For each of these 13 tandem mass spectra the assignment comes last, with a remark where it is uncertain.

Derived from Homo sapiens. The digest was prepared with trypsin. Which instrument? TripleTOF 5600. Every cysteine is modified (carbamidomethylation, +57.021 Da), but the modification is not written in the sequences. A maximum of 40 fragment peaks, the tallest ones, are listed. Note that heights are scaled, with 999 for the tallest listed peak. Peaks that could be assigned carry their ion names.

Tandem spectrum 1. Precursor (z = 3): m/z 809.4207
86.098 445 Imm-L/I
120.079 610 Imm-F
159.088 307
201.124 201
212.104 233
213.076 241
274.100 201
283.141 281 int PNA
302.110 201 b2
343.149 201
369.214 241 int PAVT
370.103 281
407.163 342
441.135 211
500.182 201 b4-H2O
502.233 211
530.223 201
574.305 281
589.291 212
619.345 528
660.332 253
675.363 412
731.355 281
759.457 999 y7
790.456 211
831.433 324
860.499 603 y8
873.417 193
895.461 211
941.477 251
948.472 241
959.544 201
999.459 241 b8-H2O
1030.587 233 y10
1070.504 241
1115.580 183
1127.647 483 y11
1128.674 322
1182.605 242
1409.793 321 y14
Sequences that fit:
1. DWSEVTIWPNAPAVTPAVLGFR | 90%
Monoisotopic mass: 2425.2430 Da
Error: -1.1 ppm
Source protein: G protein-coupled receptor associated sorting protein 3 (GPRASP3, Q6PI77)

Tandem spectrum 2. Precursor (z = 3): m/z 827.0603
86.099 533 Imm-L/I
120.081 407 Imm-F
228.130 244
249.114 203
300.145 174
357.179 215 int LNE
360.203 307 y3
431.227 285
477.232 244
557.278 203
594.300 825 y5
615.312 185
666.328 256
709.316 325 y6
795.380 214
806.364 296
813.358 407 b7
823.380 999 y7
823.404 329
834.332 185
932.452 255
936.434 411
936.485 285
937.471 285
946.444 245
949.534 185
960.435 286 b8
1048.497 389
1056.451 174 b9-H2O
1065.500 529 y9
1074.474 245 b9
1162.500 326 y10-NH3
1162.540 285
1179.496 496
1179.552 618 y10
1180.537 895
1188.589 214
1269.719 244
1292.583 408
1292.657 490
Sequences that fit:
1. FTSCVAFFNILNELNDYAGQR | 90%
Monoisotopic mass: 2478.1638 Da
Error: -1.9 ppm
Source protein: Formin-binding protein 1-like (FNBP1L, Q5T0N5)

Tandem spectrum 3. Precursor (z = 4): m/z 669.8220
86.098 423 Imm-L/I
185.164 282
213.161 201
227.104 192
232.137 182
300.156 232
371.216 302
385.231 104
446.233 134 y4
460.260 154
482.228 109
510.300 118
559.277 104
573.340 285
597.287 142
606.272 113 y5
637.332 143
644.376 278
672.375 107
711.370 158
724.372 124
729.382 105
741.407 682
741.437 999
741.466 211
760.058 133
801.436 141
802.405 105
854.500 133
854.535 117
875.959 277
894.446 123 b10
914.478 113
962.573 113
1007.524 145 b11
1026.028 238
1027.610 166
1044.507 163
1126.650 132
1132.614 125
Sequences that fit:
1. NPSGSGPPLSIEDLGLNFQFCPSSR | 60%

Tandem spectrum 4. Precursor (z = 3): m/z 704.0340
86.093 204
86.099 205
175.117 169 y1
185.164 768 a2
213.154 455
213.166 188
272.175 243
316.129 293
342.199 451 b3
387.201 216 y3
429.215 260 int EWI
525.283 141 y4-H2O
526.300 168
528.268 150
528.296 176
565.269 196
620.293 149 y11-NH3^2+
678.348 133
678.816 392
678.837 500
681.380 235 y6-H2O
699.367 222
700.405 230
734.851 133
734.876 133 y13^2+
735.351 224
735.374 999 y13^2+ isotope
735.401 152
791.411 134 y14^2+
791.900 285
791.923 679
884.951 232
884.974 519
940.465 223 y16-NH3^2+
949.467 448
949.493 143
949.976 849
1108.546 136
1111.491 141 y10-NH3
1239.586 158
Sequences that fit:
1. LVEWIIVQCGPDVGRPDR picked at isotope +1 | 85%
Monoisotopic mass: 2108.0837 Da

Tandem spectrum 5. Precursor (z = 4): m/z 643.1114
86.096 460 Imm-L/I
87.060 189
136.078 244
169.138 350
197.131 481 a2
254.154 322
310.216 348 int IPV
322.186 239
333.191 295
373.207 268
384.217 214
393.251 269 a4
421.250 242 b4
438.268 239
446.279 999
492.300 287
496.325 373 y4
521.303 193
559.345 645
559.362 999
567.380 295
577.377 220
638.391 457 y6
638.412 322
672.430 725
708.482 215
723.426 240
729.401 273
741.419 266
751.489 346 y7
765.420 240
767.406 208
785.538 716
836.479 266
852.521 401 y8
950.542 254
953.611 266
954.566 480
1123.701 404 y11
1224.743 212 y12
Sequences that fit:
1. [Gln->pyro-Glu]-QIPVLQTNNGPSLTGLTTIAAHLVK | 90%
Monoisotopic mass: 2568.4275 Da
Error: -4.3 ppm
Source protein: Eukaryotic translation elongation factor 1 epsilon-1 (EEF1E1, O43324)

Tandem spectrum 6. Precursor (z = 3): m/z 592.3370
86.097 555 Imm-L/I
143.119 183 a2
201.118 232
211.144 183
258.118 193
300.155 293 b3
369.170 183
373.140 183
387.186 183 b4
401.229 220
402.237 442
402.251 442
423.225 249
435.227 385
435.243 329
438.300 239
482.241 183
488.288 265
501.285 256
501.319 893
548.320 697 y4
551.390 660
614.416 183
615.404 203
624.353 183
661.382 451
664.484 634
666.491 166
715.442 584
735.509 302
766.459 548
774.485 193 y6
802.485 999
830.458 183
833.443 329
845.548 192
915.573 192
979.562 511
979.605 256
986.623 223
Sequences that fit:
1. AVESITSLEAIIIPYR | 90%
Monoisotopic mass: 1773.9877 Da
Error: +0.9 ppm
Source protein: Nesprin-2 (SYNE2, Q8WXH0)

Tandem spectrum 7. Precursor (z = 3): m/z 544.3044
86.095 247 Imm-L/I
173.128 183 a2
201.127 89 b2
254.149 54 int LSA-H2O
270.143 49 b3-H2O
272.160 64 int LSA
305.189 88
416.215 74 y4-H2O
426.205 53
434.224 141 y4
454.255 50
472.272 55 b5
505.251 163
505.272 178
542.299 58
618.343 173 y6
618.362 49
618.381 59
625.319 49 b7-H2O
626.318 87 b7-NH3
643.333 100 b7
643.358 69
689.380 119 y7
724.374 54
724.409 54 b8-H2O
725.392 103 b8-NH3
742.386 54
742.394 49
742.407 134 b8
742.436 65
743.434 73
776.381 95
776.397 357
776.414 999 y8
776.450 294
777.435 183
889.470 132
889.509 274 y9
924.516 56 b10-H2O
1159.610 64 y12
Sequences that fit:
1. SLSALGNVISALAEGTK | 99%
Monoisotopic mass: 1629.8938 Da
Error: -1.5 ppm

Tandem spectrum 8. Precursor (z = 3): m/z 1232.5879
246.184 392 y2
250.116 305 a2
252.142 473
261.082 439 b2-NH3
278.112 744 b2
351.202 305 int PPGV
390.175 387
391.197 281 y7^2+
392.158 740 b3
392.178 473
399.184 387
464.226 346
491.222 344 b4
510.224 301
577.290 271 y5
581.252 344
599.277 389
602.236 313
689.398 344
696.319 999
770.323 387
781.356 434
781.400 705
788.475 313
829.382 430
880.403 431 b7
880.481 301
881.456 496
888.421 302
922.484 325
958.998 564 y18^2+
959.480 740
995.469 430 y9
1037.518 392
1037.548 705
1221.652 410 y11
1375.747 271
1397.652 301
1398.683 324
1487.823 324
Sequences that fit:
1. NYNVPYEPDSVVMAEAPPGVETDLIDVGFTDDVK | 60%

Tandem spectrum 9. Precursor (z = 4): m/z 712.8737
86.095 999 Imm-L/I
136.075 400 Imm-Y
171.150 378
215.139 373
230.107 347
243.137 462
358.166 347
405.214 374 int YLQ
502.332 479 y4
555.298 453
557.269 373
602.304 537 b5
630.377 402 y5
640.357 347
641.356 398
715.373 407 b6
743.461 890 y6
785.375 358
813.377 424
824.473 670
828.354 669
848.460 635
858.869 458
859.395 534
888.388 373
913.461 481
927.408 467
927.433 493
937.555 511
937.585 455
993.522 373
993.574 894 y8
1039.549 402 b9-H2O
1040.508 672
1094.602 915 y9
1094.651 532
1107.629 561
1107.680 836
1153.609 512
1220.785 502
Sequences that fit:
1. VCTQLLVSRPDEENITSYLQLIEK | 90%
Monoisotopic mass: 2847.4688 Da
Error: -1.1 ppm
Source protein: Protein Smaug homolog 2 (SAMD4B, Q5PRF9)

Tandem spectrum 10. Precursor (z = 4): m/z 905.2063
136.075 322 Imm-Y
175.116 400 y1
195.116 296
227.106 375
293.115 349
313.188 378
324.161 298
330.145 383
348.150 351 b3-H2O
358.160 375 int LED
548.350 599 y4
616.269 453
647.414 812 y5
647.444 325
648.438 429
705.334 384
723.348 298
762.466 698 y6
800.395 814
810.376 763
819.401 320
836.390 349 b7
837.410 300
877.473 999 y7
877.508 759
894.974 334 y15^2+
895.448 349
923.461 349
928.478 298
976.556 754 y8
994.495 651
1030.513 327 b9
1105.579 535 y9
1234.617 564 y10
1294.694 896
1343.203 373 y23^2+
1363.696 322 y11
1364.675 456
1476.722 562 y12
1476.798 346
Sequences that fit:
1. TTYLEDLPPPPEYELAPSKLEEEVDDVFLIR | 90%
Monoisotopic mass: 3616.8076 Da
Error: -3.2 ppm
Source protein: G-rich sequence factor 1 (GRSF1, Q12849)

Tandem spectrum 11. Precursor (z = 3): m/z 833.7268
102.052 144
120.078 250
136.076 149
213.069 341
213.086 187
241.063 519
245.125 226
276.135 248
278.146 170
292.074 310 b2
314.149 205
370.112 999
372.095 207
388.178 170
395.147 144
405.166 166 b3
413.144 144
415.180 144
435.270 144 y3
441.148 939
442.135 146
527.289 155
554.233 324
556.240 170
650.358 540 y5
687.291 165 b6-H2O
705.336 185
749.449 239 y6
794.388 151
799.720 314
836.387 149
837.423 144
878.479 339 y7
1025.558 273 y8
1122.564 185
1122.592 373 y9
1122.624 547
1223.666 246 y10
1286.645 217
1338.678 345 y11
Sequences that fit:
1. MCINSVGNGDIDTPFEVSQFLR | 90%
Monoisotopic mass: 2498.1570 Da
Error: +0.6 ppm
Source protein: Translin-associated protein X (TSNAX, Q99598)

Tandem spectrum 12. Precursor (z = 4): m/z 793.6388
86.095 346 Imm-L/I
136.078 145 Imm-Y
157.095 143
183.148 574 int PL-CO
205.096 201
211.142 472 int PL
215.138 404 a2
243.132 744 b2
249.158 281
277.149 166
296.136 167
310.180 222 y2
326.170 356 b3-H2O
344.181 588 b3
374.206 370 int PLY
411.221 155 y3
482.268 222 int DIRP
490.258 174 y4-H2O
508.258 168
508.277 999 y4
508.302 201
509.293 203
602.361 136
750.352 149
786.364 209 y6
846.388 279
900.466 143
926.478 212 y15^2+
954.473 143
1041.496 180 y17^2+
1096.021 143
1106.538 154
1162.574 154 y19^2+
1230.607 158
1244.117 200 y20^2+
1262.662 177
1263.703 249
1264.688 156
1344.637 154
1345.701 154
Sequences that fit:
1. LETMPLYLEDDIRPDIKDDIYDPTYK | 90%
Monoisotopic mass: 3170.5369 Da
Error: -3.4 ppm
Source protein: Stearoyl-CoA desaturase (SCD, O00767)

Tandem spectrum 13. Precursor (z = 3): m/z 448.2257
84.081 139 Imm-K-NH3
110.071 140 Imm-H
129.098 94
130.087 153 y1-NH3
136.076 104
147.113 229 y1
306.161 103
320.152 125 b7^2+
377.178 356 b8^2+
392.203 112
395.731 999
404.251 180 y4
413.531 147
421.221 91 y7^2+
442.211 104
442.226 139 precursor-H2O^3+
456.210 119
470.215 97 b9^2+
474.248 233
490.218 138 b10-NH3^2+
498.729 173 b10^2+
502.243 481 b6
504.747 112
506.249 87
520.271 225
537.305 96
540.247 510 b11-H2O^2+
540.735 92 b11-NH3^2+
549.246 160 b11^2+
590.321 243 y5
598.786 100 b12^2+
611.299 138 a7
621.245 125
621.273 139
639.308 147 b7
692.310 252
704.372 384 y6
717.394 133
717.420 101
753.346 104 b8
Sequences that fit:
1. RGGSGSHNWGTVK | 99%
Monoisotopic mass: 1341.6538 Da
Error: +1.1 ppm
Source protein: SERPINE1 mRNA-binding protein 1 (SERBP1, Q8NC51)